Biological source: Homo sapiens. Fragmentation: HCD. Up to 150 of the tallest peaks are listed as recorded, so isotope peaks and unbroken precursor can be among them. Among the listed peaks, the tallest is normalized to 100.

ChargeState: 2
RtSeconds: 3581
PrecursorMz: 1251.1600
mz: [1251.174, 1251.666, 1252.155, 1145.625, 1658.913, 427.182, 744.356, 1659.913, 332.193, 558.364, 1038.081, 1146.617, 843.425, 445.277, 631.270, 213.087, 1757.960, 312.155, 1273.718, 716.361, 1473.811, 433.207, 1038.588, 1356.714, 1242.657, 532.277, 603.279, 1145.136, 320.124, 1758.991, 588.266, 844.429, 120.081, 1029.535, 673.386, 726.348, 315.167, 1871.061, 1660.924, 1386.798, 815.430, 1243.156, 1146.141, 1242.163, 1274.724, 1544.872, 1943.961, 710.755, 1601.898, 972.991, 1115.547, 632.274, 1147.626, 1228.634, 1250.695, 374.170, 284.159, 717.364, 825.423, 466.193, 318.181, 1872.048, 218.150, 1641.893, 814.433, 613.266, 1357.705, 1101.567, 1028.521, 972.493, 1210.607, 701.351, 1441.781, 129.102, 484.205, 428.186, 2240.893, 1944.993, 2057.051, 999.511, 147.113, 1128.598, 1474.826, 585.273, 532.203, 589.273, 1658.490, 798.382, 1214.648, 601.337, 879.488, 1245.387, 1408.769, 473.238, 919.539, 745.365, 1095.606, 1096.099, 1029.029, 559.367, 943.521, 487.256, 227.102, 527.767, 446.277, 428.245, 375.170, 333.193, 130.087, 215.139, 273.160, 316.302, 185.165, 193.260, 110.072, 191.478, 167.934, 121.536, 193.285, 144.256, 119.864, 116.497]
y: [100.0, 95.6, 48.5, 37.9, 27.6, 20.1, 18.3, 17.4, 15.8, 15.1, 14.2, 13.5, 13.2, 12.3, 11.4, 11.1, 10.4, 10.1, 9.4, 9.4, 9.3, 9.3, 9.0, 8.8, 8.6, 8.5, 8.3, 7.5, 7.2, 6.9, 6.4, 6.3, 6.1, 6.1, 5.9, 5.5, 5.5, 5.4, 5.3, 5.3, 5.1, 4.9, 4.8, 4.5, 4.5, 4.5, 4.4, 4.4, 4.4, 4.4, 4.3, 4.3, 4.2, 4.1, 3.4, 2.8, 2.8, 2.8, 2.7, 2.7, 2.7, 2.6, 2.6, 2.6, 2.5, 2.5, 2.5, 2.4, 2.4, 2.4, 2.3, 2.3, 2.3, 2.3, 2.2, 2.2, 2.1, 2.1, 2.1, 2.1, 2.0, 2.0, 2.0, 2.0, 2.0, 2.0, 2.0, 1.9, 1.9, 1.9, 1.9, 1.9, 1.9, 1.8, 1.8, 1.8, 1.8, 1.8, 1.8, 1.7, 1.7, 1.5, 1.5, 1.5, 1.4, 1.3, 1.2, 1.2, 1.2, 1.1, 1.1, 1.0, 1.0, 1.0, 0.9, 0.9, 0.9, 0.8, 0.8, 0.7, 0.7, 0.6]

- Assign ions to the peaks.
  120.081 is immonium F | 129.102 is y_1-H2O | 130.087 is y_1-NH3 | 147.113 is y_1 | 213.087 is b_2 | 218.150 is y_2 | 227.102 is int. PE | 284.159 is a_3 | 312.155 is b_3 | 315.167 is y_3-NH3 | 318.181 is int. GFL | 320.124 is int. DGF | 332.193 is y_3 | 333.193 is y_3 isotope | 374.170 is int. PEF | 375.170 is int. PEF isotope | 427.182 is b_4 | 428.186 is b_4 isotope | 428.245 is y_4-NH3 | 433.207 is int. DGFL | 445.277 is y_4 | 446.277 is y_4 isotope | 466.193 is b_5-H2O | 473.238 is int. PEFV | 484.205 is b_5 | 558.364 is y_5 | 559.367 is y_5 isotope | 588.266 is int. PEFVD | 589.273 is int. PEFVD isotope | 603.279 is a_6 | 613.266 is b_6-H2O | 631.270 is b_6 | 632.274 is b_6 isotope | 673.386 is y_6 | 701.351 is int. PEFVDI | 716.361 is a_7 | 717.364 is a_7 isotope | 726.348 is b_7-H2O | 744.356 is b_7 | 745.365 is b_7 isotope | 815.430 is a_8 | 825.423 is b_8-H2O | 843.425 is b_8 | 844.429 is b_8 isotope | 879.488 is y_17^2+ | 919.539 is y_8 | 972.493 is b_19^2+ | 972.991 is b_19^2+ isotope | 1038.081 is y_20^2+ | 1038.588 is y_20^2+ isotope | 1095.606 is y_21^2+ | 1096.099 is y_21^2+ isotope | 1115.547 is b_12 | 1128.598 is y_10-NH3 | 1145.136 is y_22^2+ | 1145.625 is y_10 | 1210.607 is b_13-H2O | 1228.634 is b_13 | 1242.163 is parent-H2O^2+ | 1242.657 is parent-NH3^2+ | 1243.156 is parent-NH3^2+ isotope | 1251.174 is parent^2+ | 1251.666 is parent^2+ isotope | 1273.718 is y_11 | 1274.724 is y_11 isotope | 1356.714 is b_14 | 1386.798 is y_12 | 1473.811 is y_13 | 1474.826 is y_13 isotope | 1544.872 is y_14 | 1601.898 is y_15 | 1641.893 is y_16-NH3 | 1658.913 is y_16 | 1659.913 is y_16 isotope | 1660.924 is y_16 2nd isotope | 1757.960 is y_17 | 1871.061 is y_18 | 1943.961 is b_19 | 2057.051 is b_20

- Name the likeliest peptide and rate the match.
  PDVDGFLVGGASLKPEFVDIINAK
Probability correct: 0.90

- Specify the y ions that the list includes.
  y1, y2, y3, y4, y5, y6, y8, y10, y11, y12, y13, y14, y15, y16, y17, y18, y20, y21 and y22.

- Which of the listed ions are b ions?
  b2, b3, b4, b5, b6, b7, b8, b12, b13, b14, b19 and b20.

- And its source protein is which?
  Triosephosphate isomerase (TPI1, P60174), residues 225 to 248.

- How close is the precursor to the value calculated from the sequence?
  m/z (calc) = 1251.1679; error = -6.4 ppm.